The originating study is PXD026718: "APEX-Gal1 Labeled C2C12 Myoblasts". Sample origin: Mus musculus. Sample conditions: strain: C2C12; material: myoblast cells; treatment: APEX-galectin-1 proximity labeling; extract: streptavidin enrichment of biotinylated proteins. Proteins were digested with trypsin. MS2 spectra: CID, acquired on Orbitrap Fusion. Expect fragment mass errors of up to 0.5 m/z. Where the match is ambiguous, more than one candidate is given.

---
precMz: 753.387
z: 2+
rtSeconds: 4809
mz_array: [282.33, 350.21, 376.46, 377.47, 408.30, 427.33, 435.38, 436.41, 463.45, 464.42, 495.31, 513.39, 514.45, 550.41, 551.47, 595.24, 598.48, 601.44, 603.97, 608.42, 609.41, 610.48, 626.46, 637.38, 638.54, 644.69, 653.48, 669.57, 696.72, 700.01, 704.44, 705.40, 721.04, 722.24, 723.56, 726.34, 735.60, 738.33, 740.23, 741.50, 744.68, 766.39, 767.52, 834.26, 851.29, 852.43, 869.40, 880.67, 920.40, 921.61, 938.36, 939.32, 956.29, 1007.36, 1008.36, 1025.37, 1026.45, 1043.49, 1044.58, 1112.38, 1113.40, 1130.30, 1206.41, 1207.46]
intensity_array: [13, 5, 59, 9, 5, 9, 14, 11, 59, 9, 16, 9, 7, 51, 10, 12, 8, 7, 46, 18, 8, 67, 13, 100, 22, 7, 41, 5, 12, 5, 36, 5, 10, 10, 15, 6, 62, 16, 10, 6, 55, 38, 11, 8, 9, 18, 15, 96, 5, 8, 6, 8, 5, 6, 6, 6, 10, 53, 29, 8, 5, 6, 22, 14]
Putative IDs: {"ISVYYNESSSK[TMT6plex]": 0.99}
Formula: C64[13C]4H105N14[15N]O23
Calculated monoisotopic mass: 1504.7612 Da
Bond coverage: 7 of 10
From protein: Tubulin beta-6 chain (Tubb6, Q922F4)
Species: Mus musculus
Observed mass: 1504.759 Da
Order not shown by the fragments: I1-S2
Explained peaks:
282.33	b3-H2O
376.46	y1
377.47	y1 13C
435.38	a4
463.45	y2 or b4
550.41	y3
551.47	y3 13C
598.48	a5
603.97	y8²⁺
608.42	b5-H2O
609.41	b5-H2O 13C
626.46	b5
637.38	y4
638.54	y4 13C
653.48	y9²⁺
740.23	b6
744.68	precursor-H2O²⁺
766.39	y5
767.52	y5 13C
851.29	b7-H2O
852.43	b7-NH3
869.40	b7
880.67	y6
938.36	b8-H2O
939.32	b8-NH3
956.29	b8
1026.45	b9-NH3 or y7-NH3
1043.49	y7 or b9
1112.38	b10-H2O
1206.41	y8
1207.46	y8 13C